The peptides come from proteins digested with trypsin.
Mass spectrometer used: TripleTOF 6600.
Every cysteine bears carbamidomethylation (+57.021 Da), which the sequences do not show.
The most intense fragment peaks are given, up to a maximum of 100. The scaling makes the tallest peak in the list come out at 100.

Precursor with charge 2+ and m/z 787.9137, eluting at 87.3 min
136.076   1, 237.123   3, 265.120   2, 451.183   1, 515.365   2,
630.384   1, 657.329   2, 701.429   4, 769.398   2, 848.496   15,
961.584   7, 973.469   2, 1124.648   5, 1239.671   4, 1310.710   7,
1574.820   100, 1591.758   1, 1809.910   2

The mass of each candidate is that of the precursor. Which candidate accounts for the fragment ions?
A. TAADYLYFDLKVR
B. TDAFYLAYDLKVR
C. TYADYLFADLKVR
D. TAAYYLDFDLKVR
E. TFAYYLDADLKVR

Result: C, TYADYLFADLKVR. b and y ions matched: 2 for A, 2 for B, 10 for C, 2 for D and 3 for E.

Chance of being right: 99%
Peak labels: 136.076 [Y immonium]; 237.123 [a2]; 265.120 [b2]; 451.183 [b4]; 515.365 [y4]; 630.384 [y5]; 701.429 [y6]; 848.496 [y7]; 961.584 [y8]; 1124.648 [y9]; 1239.671 [y10]; 1310.710 [y11]; 1574.820 [parent]